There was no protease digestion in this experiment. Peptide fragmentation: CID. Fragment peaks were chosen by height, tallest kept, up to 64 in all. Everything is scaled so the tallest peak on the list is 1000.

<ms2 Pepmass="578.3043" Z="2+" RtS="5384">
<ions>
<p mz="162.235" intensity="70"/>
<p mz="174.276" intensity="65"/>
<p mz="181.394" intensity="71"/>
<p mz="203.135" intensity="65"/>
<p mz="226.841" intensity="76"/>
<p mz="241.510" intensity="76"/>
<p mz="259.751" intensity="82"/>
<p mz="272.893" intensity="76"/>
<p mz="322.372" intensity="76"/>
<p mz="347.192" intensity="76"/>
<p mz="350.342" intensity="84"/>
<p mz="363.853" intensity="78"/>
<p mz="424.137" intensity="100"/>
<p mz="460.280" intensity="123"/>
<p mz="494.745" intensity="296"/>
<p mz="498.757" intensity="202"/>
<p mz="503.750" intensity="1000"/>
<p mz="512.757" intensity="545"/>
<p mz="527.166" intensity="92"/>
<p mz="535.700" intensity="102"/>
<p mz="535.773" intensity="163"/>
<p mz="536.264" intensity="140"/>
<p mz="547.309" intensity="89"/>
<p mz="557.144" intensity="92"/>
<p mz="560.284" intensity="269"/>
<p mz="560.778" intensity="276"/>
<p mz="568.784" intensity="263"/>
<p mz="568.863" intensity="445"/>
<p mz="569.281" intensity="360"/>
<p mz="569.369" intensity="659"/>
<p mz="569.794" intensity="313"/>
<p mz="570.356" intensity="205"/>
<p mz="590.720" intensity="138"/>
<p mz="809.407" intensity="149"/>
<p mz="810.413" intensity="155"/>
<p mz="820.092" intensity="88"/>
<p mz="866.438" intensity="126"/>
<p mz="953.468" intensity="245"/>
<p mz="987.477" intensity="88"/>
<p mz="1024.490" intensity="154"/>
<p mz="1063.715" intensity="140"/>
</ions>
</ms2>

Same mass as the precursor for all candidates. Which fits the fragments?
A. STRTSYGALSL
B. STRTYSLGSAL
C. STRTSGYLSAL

B (STRTYSLGSAL). Matched b and y ions per candidate: 3 for A, 9 for B and 5 for C.

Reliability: confident
Peak annotations:
203.135: y2
347.192: y4
460.280: y5
547.309: y6
809.407: b7
866.438: b8
953.468: b9
1024.490: b10
512.757: b10^2
503.750: b10-H2O^2
569.794: precursor-NH3^2
810.413: b7 iso1